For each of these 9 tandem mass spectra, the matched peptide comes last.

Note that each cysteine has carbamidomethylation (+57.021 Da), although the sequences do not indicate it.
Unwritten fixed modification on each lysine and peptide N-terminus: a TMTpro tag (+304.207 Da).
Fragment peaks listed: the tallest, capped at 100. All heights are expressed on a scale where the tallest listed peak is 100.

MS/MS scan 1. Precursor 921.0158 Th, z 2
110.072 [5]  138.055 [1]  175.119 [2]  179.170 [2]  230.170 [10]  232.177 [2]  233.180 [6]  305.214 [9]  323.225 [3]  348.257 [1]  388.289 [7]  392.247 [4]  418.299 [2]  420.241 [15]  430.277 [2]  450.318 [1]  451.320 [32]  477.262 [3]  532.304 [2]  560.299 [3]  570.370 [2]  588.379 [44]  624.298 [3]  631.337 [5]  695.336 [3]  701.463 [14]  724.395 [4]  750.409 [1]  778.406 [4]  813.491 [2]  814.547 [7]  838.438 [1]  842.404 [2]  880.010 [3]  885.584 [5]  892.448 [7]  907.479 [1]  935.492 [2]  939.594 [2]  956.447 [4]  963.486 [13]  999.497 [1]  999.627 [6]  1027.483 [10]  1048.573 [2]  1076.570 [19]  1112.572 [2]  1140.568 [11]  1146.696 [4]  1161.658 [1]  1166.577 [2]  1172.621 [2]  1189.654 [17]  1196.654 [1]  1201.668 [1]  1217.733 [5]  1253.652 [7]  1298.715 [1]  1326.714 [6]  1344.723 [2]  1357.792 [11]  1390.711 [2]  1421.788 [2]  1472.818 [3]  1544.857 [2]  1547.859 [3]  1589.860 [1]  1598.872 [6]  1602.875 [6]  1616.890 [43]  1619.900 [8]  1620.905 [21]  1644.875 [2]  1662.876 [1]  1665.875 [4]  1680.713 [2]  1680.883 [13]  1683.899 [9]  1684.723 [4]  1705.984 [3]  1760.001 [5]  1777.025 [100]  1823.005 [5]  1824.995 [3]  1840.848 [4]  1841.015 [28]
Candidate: DGM[Oxidation]AFNALIHK [0.99]
Mods: oxidation on M3
Species: Python bivittatus
Identified fragments: y2 = 588.379 | y1 = 451.320 | parent = 1841.015 | b8-CH4SO = 1076.570 | b9-CH4SO = 1189.654 | b1 = 420.241 | y3 = 701.463 | b7-CH4SO = 963.486 | y10-CH4SO = 1357.792 | b8 = 1140.568 | b7 = 1027.483 | cleaved tag = 305.214 | b9 = 1253.652 | y4 = 814.547 | b6-CH4SO = 892.448 | y6 = 999.627 | b10-CH4SO = 1326.714 | imm. H = 110.072 | y5 = 885.584 | y8 = 1217.733 | b4-CH4SO = 631.337 | y7 = 1146.696 | b6 = 956.447 | b5-CH4SO = 778.406 | a1 = 392.247 | b4 = 695.336 | b3-CH4SO = 560.299 | b2 = 477.262 | b3 = 624.298 | b5 = 842.404 | y10 = 1421.788 | b10 = 1390.711 | a8 = 1112.572 | y2-H2O = 570.370

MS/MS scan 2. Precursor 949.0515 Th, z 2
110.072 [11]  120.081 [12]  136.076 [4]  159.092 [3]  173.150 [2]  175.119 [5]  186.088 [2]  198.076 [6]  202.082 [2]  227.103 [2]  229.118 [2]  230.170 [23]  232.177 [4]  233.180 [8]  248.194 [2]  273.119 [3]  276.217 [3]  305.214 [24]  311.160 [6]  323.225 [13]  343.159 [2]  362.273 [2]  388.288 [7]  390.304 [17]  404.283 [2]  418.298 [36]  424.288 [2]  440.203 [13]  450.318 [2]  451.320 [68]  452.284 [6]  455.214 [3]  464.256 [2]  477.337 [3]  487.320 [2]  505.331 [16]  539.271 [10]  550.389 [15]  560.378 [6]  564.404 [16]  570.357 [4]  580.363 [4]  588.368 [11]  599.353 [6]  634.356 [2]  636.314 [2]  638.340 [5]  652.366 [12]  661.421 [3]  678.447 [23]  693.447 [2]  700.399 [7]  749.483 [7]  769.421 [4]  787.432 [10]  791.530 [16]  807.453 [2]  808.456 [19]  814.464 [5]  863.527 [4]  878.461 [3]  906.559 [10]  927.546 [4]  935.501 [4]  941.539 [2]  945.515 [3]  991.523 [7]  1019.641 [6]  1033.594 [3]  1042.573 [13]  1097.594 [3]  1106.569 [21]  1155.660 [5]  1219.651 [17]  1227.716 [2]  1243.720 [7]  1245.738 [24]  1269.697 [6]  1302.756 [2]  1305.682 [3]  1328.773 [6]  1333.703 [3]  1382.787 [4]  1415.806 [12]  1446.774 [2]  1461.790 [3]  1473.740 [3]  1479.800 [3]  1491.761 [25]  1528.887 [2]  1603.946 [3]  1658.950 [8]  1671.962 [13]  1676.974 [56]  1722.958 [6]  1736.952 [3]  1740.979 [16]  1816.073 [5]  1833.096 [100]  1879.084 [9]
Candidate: ISM[Oxidation]PEIDLNLK [0.99]
Mods: oxidation on M3
Species: Python bivittatus
Identified fragments: y1 = 451.320 | b1 = 418.298 | y8 = 1245.738 | cleaved tag = 305.214 | y3 = 678.447 | b7 = 1106.569 | b8 = 1219.651 | a1 = 390.304 | y4 = 791.530 | b2 = 505.331 | y2 = 564.404 | b7-CH4SO = 1042.573 | y10-CH4SO = 1415.806 | b3 = 652.366 | b3-CH4SO = 588.368 | y5 = 906.559 | y6 = 1019.641 | b9-CH4SO = 1269.697 | y9-CH4SO = 1328.773 | b8-CH4SO = 1155.660 | b5-CH4SO = 814.464 | b6-CH4SO = 927.546 | b10-CH4SO = 1382.787 | b5 = 878.461 | b9 = 1333.703 | a2 = 477.337 | y3-NH3 = 661.421 | y10-H2O = 1461.790 | int(PEID) = 455.214 | y10 = 1479.800 | b10 = 1446.774 | b2-H2O = 487.320 | y8-H2O = 1227.716 | int(DLN) = 343.159 | b3-H2O = 634.356

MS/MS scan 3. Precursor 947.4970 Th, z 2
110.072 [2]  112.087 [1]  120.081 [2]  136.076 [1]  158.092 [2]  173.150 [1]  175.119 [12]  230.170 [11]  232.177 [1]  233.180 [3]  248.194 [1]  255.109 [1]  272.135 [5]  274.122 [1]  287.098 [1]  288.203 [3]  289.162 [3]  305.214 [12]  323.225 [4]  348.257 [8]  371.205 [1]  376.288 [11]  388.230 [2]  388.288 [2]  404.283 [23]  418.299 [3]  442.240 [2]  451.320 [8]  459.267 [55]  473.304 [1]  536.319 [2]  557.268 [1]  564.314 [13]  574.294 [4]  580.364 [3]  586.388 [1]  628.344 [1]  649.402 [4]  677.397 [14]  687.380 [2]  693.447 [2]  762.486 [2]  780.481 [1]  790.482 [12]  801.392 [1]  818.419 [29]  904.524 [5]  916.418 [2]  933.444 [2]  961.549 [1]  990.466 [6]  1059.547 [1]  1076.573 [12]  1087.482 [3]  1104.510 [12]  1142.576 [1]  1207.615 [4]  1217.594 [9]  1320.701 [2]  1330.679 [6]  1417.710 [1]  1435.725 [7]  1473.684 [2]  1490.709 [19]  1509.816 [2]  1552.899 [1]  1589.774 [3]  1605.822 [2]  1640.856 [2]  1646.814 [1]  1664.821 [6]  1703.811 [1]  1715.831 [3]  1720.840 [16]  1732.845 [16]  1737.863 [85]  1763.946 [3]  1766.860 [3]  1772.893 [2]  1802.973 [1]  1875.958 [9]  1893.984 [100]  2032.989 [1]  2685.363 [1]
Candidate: VCLINGDMIDAVNR [0.99]
Mods: only the fixed ones
Species: Python bivittatus
Identified fragments: parent = 1893.984 | y4 = 459.267 | y7 = 818.419 | b1 = 404.283 | y13 = 1490.709 | b3 = 677.397 | b2 = 564.314 | b4 = 790.482 | cleaved tag = 305.214 | y10 = 1104.510 | b7 = 1076.573 | y1 = 175.119 | a1 = 376.288 | y11 = 1217.594 | b10 = 1435.725 | y9 = 990.466 | y12 = 1330.679 | y2-NH3 = 272.135 | b5 = 904.524 | a3 = 649.402 | b8 = 1207.615 | y5 = 574.294 | y2 = 289.162 | y10-NH3 = 1087.482 | y8 = 933.444 | b9 = 1320.701 | y13-NH3 = 1473.684 | y6 = 687.380 | y3 = 388.230 | y4-NH3 = 442.240 | b12 = 1605.822 | a2 = 536.319 | y8-NH3 = 916.418 | y1-NH3 = 158.092 | a4 = 762.486 | int(NGD) = 287.098 | y7-NH3 = 801.392 | y5-NH3 = 557.268 | b6 = 961.549 | imm. R-NH3 = 112.087 | y3-NH3 = 371.205 | int(CL) = 274.122 | b7-NH3 = 1059.547 | b10-H2O = 1417.710

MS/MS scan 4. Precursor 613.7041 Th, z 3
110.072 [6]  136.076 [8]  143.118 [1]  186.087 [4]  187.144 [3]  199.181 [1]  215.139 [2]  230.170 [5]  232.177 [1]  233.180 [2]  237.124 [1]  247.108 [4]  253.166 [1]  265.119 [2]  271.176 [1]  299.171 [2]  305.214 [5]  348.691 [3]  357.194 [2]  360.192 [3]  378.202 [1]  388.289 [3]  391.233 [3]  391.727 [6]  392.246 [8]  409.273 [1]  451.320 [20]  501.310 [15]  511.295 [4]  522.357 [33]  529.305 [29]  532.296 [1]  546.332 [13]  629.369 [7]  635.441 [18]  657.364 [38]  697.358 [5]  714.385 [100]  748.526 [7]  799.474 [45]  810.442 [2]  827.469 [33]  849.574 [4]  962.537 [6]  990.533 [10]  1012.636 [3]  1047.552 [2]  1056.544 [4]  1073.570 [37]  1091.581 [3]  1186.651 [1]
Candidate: SHQGIYTLLAK [0.99]
Mods: only the fixed ones
Species: Python bivittatus
Identified fragments: b4 = 714.385 | a5 = 799.474 | b3 = 657.364 | b7-H2O = 1073.570 | y2 = 522.357 | b5 = 827.469 | b2 = 529.305 | y1 = 451.320 | y3 = 635.441 | a2 = 501.310 | b6 = 990.533 | imm. Y = 136.076 | b1 = 392.246 | y4 = 748.526 | a3 = 629.369 | imm. H = 110.072 | a6 = 962.537 | cleaved tag = 305.214 | b4-NH3 = 697.358 | y5 = 849.574 | int(YT-H2O) = 247.108 | int(QG) = 186.087 | b2-H2O = 511.295 | b4-H2O++ = 348.691 | y6 = 1012.636 | b7 = 1091.581 | int(IYT-H2O) = 360.192 | int(TL-CO) = 187.144 | int(QGI) = 299.171 | int(YT) = 265.119 | b5-NH3 = 810.442 | int(TL) = 215.139 | b8-H2O = 1186.651 | y2-NH3++ = 253.166 | int(YT-CO) = 237.124 | int(IYT) = 378.202

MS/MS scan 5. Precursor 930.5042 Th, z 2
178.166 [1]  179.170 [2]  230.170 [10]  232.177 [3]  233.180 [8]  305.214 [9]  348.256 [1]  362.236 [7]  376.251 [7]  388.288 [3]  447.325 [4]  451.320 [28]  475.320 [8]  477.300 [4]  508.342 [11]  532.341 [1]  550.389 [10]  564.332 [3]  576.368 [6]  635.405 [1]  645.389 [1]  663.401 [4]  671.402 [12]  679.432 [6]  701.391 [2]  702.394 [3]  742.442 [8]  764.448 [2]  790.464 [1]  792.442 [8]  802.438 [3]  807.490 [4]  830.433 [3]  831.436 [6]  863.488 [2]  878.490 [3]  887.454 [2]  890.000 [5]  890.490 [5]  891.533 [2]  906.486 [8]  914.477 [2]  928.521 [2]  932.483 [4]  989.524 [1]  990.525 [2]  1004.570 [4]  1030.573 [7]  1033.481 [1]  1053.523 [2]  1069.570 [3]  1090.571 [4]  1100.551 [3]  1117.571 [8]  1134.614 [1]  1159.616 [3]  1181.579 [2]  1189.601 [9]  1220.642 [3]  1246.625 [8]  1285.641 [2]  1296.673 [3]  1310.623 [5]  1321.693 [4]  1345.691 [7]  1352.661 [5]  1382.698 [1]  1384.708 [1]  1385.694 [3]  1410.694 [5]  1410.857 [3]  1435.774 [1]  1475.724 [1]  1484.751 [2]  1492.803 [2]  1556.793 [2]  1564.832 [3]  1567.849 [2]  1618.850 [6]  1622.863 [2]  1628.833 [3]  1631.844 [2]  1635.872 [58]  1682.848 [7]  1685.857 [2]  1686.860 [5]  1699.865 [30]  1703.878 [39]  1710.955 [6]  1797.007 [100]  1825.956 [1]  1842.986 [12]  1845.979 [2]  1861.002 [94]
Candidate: GITSENM[Oxidation]QEVK [0.99]
Mods: oxidation on M7
Species: Python bivittatus
Identified fragments: y1 = 451.320 | y2 = 550.389 | cleaved tag = 305.214 | b2 = 475.320 | b5 = 792.442 | b6 = 906.486 | b9-CH4SO = 1246.625 | b10-CH4SO = 1345.691 | b1 = 362.236 | y3 = 679.432 | b3 = 576.368 | b9 = 1310.623 | y9-CH4SO = 1321.693 | a2 = 447.325 | y6-CH4SO = 1004.570 | y4 = 807.490 | b4 = 663.401 | a6 = 878.490 | y8-CH4SO = 1220.642 | y9 = 1385.694 | b7 = 1053.523 | b8 = 1181.579 | a5 = 764.448 | y4-NH3 = 790.464 | b7-CH4SO = 989.524 | a4 = 635.405 | b4-H2O = 645.389

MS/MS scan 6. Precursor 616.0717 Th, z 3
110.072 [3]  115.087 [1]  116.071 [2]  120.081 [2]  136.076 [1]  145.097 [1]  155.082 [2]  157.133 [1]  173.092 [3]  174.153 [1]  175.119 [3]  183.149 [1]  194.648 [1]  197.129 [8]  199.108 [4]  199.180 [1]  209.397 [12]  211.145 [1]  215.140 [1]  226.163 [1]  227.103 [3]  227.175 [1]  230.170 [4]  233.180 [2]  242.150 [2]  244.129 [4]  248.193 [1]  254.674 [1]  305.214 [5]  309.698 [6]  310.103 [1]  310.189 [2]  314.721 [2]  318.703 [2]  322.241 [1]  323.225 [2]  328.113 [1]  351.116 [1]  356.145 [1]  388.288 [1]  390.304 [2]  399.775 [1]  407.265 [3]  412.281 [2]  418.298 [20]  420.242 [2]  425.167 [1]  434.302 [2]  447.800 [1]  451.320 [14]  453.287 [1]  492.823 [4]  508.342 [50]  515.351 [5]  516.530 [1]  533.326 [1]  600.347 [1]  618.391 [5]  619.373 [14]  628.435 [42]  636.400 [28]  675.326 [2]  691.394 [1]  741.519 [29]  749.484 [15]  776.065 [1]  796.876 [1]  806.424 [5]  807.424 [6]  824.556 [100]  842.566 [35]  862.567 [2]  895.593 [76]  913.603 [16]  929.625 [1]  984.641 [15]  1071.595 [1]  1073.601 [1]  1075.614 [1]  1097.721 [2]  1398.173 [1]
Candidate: LPLITAALIQGK [0.99]
Mods: only the fixed ones
Species: Python bivittatus
Identified fragments: b5-H2O = 824.556 | b6-H2O = 895.593 | y2 = 508.342 | b3 = 628.435 | b5 = 842.566 | b4 = 741.519 | y3 = 636.400 | b1 = 418.298 | b6 = 913.603 | b7 = 984.641 | y4 = 749.484 | y3-NH3 = 619.373 | y1 = 451.320 | int(IT-H2O) = 197.129 | b2 = 515.351 | cleaved tag = 305.214 | y3-H2O = 618.391 | int(TAA) = 244.129 | int(TA) = 173.092 | y5 = 862.567 | int(TA-H2O) = 155.082 | y3++ = 318.703 | int(IQ) = 242.150 | a1 = 390.304 | y3-NH3++ = 310.189 | b8 = 1097.721 | int(LI-CO) = 199.180 | int(IT) = 215.140 | y1++ = 226.163 | int(LI) = 227.175 | y2++ = 254.674 | int(TA-CO) = 145.097 | int(PL) = 211.145 | int(PL-CO) = 183.149

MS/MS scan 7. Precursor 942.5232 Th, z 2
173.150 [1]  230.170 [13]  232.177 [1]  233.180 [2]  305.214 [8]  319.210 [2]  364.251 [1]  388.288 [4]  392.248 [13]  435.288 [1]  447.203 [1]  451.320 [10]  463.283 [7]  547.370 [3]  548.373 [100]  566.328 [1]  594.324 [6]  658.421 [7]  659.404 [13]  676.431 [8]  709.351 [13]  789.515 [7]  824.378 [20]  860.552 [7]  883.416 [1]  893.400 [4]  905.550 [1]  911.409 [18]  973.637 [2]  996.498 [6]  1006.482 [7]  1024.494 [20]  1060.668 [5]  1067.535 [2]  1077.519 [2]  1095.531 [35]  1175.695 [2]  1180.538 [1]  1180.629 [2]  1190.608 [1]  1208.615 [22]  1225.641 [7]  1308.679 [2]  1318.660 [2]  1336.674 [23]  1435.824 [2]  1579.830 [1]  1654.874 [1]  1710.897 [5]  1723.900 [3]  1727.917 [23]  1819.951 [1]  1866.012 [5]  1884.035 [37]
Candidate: SAMDDSLALQPK [0.99]
Mods: only the fixed ones
Species: Python bivittatus
Identified fragments: y2 = 548.373 | parent = 1884.035 | b8 = 1095.531 | b10 = 1336.674 | b9 = 1208.615 | b7 = 1024.494 | b5 = 824.378 | b6 = 911.409 | y3-NH3 = 659.404 | b1 = 392.248 | b4 = 709.351 | y1 = 451.320 | y3 = 676.431 | cleaved tag = 305.214 | y5 = 860.552 | y4 = 789.515 | b7-H2O = 1006.482 | b2 = 463.283 | y3-H2O = 658.421 | b3 = 594.324 | a7 = 996.498 | y7 = 1060.668 | b6-H2O = 893.400 | a10 = 1308.679 | y8 = 1175.695 | a8 = 1067.535 | y6 = 973.637 | b8-H2O = 1077.519 | b10-H2O = 1318.660 | a6 = 883.416 | a2 = 435.288 | b9-H2O = 1190.608 | a1 = 364.251 | a3 = 566.328

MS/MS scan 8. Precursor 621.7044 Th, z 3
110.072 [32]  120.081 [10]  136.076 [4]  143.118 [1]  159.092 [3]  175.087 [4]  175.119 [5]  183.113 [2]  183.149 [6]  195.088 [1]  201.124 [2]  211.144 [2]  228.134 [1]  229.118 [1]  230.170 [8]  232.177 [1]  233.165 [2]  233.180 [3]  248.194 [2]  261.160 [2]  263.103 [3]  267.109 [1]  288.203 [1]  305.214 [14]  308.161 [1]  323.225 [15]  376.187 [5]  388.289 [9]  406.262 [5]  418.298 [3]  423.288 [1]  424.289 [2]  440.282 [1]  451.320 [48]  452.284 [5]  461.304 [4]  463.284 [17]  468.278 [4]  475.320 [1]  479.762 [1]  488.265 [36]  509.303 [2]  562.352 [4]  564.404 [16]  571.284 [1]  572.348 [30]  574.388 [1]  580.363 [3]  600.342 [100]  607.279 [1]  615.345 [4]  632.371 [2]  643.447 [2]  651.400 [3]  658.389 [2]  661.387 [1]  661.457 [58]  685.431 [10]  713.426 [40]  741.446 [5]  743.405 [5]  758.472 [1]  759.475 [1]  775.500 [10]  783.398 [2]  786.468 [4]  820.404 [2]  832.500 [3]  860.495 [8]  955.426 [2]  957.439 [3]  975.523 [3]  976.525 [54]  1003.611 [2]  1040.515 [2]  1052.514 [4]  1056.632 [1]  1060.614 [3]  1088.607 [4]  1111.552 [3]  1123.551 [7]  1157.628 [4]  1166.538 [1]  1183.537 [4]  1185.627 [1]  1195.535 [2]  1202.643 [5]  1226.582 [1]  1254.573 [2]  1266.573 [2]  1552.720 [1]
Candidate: TGHLFDLNPLK [0.99]
Mods: only the fixed ones
Species: Python bivittatus
Identified fragments: b3 = 600.342 | y3 = 661.457 | y1 = 451.320 | b4 = 713.426 | b6++ = 488.265 | imm. H = 110.072 | a3 = 572.348 | b2 = 463.284 | y2 = 564.404 | cleaved tag = 305.214 | imm. F = 120.081 | a4 = 685.431 | y4 = 775.500 | b5 = 860.495 | int(PL-CO) = 183.149 | b8 = 1202.643 | b1 = 406.262 | int(LFD) = 376.187 | b7 = 1088.607 | b6 = 975.523 | a5 = 832.500 | a7 = 1060.614 | int(FD) = 263.103 | int(DL-CO) = 201.124 | y6 = 1003.611 | int(LF) = 261.160 | int(PL) = 211.144 | int(LF-CO) = 233.165 | y3-H2O = 643.447 | int(LN) = 228.134 | b8-NH3 = 1185.627 | int(GH) = 195.088 | int(DL) = 229.118 | y4-NH3 = 758.472

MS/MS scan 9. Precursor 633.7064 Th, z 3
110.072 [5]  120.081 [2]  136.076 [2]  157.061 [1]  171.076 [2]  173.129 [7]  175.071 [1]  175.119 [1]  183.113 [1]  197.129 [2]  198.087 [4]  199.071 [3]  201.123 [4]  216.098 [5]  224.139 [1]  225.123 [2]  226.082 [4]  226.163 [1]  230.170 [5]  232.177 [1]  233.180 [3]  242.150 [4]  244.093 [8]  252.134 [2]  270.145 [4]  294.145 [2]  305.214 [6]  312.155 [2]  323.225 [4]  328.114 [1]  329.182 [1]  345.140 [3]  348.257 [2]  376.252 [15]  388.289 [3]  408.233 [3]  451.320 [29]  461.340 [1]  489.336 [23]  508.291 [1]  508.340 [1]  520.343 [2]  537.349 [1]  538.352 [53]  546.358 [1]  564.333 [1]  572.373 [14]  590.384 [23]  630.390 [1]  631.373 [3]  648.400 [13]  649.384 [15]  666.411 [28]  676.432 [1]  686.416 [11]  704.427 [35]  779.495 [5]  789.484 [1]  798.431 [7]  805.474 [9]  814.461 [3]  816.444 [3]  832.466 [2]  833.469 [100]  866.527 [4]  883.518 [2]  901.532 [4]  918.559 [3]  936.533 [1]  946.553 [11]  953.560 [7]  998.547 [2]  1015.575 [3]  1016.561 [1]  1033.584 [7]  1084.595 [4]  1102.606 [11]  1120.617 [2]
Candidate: ALTNEISSLQSK [0.99]
Mods: only the fixed ones
Species: Python bivittatus
Identified fragments: b5 = 833.469 | y2 = 538.352 | b4 = 704.427 | y1 = 451.320 | y3 = 666.411 | b2 = 489.336 | b3 = 590.384 | y3-NH3 = 649.384 | b1 = 376.252 | b3-H2O = 572.373 | y3-H2O = 648.400 | b8-H2O = 1102.606 | b6 = 946.553 | b4-H2O = 686.416 | a5 = 805.474 | int(NE) = 244.093 | y6 = 953.560 | int(IS-CO) = 173.129 | b7 = 1033.584 | cleaved tag = 305.214 | y4 = 779.495 | int(TN) = 216.098 | int(NE-H2O) = 226.082 | y5 = 866.527 | int(TN-H2O) = 198.087 | int(IS) = 201.123 | int(LQ) = 242.150 | b7-H2O = 1015.575 | b5-NH3 = 816.444 | int(TNE) = 345.140 | a6 = 918.559 | y2-H2O = 520.343 | b8 = 1120.617 | a1 = 348.257 | int(IS-H2O) = 183.113 | b7-NH3 = 1016.561 | y1++ = 226.163 | int(LTN) = 329.182 | y6-NH3 = 936.533 | int(SS) = 175.071 | int(SS-H2O) = 157.061 | a2 = 461.340 | a4 = 676.432

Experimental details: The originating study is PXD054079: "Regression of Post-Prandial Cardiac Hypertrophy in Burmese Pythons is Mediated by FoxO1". The origin of the sample is Python bivittatus. Cleavage enzyme: trypsin. Acquisition was done on Q Exactive HF-X. Fragment m/z values are singly charged equivalents where a charge could be assigned, and as recorded otherwise.